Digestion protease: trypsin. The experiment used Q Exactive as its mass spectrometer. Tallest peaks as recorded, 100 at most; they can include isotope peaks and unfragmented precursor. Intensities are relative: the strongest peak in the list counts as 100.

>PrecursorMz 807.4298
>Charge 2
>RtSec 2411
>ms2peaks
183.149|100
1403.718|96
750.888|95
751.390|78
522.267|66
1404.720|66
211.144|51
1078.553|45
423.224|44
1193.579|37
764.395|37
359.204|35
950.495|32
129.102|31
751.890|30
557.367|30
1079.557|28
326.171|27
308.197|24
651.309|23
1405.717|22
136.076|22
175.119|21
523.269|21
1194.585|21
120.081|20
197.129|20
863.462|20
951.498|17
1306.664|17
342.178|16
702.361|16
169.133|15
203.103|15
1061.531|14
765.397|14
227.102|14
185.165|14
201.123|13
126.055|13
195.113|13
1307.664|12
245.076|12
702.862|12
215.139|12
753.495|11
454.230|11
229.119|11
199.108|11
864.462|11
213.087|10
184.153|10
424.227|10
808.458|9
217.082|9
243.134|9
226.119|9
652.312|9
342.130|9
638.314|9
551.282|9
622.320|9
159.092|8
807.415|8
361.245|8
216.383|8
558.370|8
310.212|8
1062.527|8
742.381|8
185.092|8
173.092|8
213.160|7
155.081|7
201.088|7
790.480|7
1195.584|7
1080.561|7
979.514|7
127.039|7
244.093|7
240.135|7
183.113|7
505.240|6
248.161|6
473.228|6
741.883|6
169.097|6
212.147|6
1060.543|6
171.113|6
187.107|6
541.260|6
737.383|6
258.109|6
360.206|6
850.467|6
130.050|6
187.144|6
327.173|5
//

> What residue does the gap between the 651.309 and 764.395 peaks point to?
The residue matching the gap of 113.086 is leucine or isoleucine (L/I), residue mass 113.084.

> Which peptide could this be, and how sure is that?
LPPLDQSVIEYPSR (0.99)

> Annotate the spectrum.
175.119 y1, 359.204 y3, 522.267 y4, 651.309 y5, 764.395 y6, 863.462 y7, 950.495 y8, 1078.553 y9, 1193.579 y10, 1306.664 y11, 1403.718 y12, 702.361 y12²⁺, 750.888 y13²⁺, 211.144 b2, 308.197 b3, 850.467 b8, 342.178 y3-NH3, 505.240 y4-NH3, 1060.543 y9-H2O, 1061.531 y9-NH3, 741.883 y13-H2O²⁺, 742.381 y13-NH3²⁺, 183.149 a2, 169.097 SV-H2O internal, 185.092 PS internal, 185.165 VI-CO internal, 187.107 SV internal, 195.113 PP internal, 201.123 LD-CO internal, 213.160 VI internal, 215.139 IE-CO internal, 229.119 LD internal, 243.134 IE internal, 244.093 DQ internal, 326.171 PLD internal, 423.224 PPLD internal, 454.230 PLDQ internal, 541.260 PLDQS internal, 551.282 PPLDQ internal, 638.314 PPLDQS internal, 136.076 Y immonium, 184.153 a2 M+1, 212.147 b2 M+1, 327.173 PLD internal M+1, 360.206 y3 M+1, 424.227 PPLD internal M+1, 523.269 y4 M+1, 652.312 y5 M+1, 702.862 y12²⁺ M+1, 751.390 y13²⁺ M+1, 751.890 y13²⁺ M+2, 765.397 y6 M+1, 864.462 y7 M+1, 951.498 y8 M+1, 1062.527 y9-NH3 M+1, 1079.557 y9 M+1, 1080.561 y9 M+2, 1194.585 y10 M+1, 1195.584 y10 M+2, 1307.664 y11 M+1, 1404.720 y12 M+1, 1405.717 y12 M+2

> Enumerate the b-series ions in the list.
b2, b3 and b8.

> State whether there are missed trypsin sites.
Zero.

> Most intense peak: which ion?
m/z 183.149 is a2: the first 2 residues (LP), charge 1+, minus CO.